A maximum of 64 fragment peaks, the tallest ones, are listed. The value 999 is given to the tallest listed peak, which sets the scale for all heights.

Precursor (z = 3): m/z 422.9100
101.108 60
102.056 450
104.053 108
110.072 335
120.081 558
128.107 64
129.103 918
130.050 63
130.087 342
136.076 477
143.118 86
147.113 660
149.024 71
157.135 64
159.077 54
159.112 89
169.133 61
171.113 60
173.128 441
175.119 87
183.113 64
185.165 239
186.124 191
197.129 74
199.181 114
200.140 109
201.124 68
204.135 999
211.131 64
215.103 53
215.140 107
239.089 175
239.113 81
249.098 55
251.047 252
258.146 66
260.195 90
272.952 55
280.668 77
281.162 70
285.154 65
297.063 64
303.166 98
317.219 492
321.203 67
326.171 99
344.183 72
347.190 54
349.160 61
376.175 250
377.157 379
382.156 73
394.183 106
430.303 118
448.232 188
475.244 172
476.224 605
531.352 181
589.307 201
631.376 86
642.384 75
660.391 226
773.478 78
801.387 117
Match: QQHVIETLIGK with an M+1 precursor - high, 90%
Formula: C56H96N16O17 | Bonds covered: 8 of 10 | Protein match: T-complex protein 1 subunit epsilon (CCT5, P48643) | Protein positions: 503-513 | Organism: Homo sapiens | Observed mass: 1265.708 Da (M+1 peak)
Fragment matches: imm K (101.108); imm E (102.056); imm H (110.072); y1-H2O (129.103); y1-NH3 (130.087); internal-IG-CO (143.118); y1 (147.113); y3 2+ (159.112); internal-IG (171.113); y2-H2O (186.124); internal-TL-H2O (197.129); y2 (204.135); internal-TL (215.140); b2-H2O (239.113); y3 (317.219); internal-IET-H2O (326.171); internal-IET (344.183); b3-H2O (376.175); b3-NH3 (377.157); b3 (394.183); y4 (430.303); b4-H2O (475.244); b4-NH3 (476.224); y5 (531.352); b5-NH3 (589.307); y6-H2O (642.384); y6 (660.391); y7 (773.478)

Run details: Taxonomy: Homo sapiens. Conditions of this sample: material: erythroid cells differentiated from umbilical cord blood; fraction: SCX fraction 4; method: label-free, Q Exactive. Proteolytic enzyme: trypsin. Ions fragmented via HCD.